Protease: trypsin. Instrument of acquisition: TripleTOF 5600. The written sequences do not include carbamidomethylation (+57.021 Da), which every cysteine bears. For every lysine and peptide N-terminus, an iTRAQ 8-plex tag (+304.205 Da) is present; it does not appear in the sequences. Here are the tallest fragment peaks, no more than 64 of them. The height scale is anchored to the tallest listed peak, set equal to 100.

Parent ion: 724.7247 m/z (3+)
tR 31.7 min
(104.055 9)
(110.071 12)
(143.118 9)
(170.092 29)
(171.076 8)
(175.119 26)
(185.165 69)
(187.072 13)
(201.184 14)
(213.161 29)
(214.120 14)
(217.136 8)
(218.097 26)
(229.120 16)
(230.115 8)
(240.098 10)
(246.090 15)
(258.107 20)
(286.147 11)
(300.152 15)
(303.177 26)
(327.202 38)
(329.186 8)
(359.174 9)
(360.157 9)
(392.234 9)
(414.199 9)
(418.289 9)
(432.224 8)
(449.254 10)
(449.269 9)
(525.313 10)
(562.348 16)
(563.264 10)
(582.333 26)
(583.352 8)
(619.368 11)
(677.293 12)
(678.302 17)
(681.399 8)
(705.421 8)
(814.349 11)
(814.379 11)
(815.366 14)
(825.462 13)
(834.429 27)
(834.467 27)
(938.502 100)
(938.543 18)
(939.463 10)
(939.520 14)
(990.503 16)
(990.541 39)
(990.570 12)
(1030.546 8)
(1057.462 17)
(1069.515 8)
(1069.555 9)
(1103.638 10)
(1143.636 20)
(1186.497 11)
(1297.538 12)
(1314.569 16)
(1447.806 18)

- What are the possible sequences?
    SGLGSQVGLMP(+15.99)GSVGPVGPR (90%)
  SGLGSQVGLM(+15.99)PGSVGPVGPR (10%)
Positional isomers that this scan does not fully resolve.

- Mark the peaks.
  immonium M at 104.055 | y1 at 175.119 | internal-P(+15.99)GS-H2O at 240.098 | internal-P(+15.99)GS at 258.107 | internal-P(+15.99)GSVG at 414.199 | b2 at 449.269 | y5 at 525.313 | b3 at 562.348 | y6 at 582.333 | b4 at 619.368 | y7 at 681.399 | y9 at 825.462 | b6 at 834.467 | y10 at 938.502 | b8 at 990.541 | y11 at 1069.555 | b9 at 1103.638

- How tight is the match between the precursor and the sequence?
  Calculation gives m/z 724.7298, hence an error of -7.0 ppm.

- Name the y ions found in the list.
  y1, y5, y6, y7, y9, y10 and y11.

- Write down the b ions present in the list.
  b2, b3, b4, b6, b8 and b9.